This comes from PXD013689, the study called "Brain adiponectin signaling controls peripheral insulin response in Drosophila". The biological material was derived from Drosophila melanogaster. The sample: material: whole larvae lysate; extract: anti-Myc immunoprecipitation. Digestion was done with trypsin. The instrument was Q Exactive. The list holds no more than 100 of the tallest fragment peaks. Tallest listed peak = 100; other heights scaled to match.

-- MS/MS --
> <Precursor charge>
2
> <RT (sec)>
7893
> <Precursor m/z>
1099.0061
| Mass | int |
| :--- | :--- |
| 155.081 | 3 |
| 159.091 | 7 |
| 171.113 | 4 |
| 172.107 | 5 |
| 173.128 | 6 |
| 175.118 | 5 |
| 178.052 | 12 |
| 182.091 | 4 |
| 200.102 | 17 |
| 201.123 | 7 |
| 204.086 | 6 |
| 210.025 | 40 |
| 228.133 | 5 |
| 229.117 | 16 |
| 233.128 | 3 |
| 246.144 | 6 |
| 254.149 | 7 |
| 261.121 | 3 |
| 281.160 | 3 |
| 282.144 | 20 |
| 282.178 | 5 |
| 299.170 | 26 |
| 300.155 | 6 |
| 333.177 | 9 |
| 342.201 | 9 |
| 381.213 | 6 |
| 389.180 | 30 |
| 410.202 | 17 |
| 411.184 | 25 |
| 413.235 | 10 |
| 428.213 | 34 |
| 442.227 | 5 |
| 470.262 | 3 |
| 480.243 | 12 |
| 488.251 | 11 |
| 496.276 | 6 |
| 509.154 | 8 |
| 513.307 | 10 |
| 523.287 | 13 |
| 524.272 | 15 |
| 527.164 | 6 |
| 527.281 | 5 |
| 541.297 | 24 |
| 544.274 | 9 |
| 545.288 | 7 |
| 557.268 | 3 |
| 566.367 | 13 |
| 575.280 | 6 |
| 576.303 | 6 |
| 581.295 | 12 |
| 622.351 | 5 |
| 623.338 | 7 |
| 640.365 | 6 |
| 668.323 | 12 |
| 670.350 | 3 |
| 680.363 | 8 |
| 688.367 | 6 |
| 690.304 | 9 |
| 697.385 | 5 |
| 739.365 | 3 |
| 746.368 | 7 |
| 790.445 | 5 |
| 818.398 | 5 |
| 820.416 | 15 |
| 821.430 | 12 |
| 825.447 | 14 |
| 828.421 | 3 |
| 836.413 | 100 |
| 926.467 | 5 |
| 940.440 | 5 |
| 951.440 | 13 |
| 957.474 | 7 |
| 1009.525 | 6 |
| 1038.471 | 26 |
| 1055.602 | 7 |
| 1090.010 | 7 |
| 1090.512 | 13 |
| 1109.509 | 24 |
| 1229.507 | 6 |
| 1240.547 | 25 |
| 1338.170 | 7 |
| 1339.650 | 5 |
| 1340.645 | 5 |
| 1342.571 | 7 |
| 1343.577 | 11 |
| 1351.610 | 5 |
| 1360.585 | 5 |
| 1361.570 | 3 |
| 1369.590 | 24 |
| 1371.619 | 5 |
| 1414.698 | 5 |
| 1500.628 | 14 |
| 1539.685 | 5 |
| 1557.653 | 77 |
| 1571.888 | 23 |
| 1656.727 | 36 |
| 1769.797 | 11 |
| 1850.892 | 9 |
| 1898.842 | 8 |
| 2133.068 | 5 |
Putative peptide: QAVEIVGMEMASDPASTFADK, probability 0.99
Modified residues: none | Chemical formula: C93H149N23O34S2 | Monoisotopic mass: 2196.0079 Da | Bond coverage: 17 of 20 | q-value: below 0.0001 | Observed mass: 2195.998 Da | Stretches of unproven order: Q1-A2, A19-K21
Fragment annotation: int(AV) = 171.11; a2 = 172.11; b2-H2O = 182.09; b2 = 200.10; int(VE-CO) = 201.12; int(VE) = 229.12; b3-H2O = 281.16; b3-NH3 = 282.14; b3 = 299.17; int(AVE) = 300.16; y3 = 333.18; int(VEI) = 342.20; b4-H2O = 410.20; b4-NH3 = 411.18; int(AVEI) = 413.24; b4 = 428.21; y4 = 480.24; b5-H2O = 523.29; b5-NH3 = 524.27; b5 = 541.30; int(PASTFA) = 575.28; y5 = 581.30; b6-H2O = 622.35; b6-NH3 = 623.34; b6 = 640.37; y6 = 668.32; b7-NH3 = 680.36; b7 = 697.39; y7 = 739.37; y8-H2O = 818.40; b8 = 828.42; y8 = 836.41; b9-NH3 = 940.44; y9 = 951.44; b9 = 957.47; y10 = 1038.47; p-H2O++ = 1090.01; p-H2O++ isotope = 1090.51; y11 = 1109.51; y12 = 1240.55; y13 = 1369.59; y14 = 1500.63; y15 = 1557.65; y16 = 1656.73; y17 = 1769.80; y18 = 1898.84